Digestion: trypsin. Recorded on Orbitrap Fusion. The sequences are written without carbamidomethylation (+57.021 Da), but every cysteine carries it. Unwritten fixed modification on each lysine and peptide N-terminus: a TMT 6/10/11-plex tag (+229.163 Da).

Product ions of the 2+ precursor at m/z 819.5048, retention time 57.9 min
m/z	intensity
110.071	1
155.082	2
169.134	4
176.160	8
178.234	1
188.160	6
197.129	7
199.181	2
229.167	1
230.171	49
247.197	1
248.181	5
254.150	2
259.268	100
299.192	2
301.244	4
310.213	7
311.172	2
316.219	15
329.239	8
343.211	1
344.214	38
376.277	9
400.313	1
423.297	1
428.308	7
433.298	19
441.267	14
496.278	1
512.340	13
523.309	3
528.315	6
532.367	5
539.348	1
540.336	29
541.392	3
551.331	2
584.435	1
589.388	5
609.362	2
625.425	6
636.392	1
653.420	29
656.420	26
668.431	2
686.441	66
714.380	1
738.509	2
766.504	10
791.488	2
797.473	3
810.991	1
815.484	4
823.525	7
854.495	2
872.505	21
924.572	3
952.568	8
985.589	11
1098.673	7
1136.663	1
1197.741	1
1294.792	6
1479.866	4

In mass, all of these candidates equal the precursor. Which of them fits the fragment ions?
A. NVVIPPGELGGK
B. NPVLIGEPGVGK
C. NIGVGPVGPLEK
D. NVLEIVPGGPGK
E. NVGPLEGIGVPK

B, namely NPVLIGEPGVGK. In terms of matched b and y ions, the counts are 4 for A, 18 for B, 3 for C, 4 for D and 3 for E.

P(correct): 99%
Labelled peaks: 155.082 internal-PG | 169.134 internal-PV-CO | 197.129 internal-PV | 230.171 tag ion | 254.150 internal-PGV | 310.213 internal-PVL | 311.172 internal-PGVG | 316.219 a1+ | 344.214 b1+ | 376.277 y1+ | 423.297 internal-PVLI | 433.298 y2+ | 441.267 b2+ | 512.340 a3+ | 523.309 b3-NH3+ | 532.367 y3+ | 540.336 b3+ | 589.388 y4+ | 609.362 internal-PVLIGE | 625.425 a4+ | 636.392 b4-NH3+ | 653.420 b4+ | 686.441 y5+ | 738.509 a5+ | 766.504 b5+ | 797.473 y6-H2O+ | 810.991 prec-NH3++ | 815.484 y6+ | 823.525 b6+ | 854.495 y7-H2O+ | 872.505 y7+ | 924.572 a7+ | 952.568 b7+ | 985.589 y8+ | 1098.673 y9+ | 1197.741 y10+ | 1294.792 y11+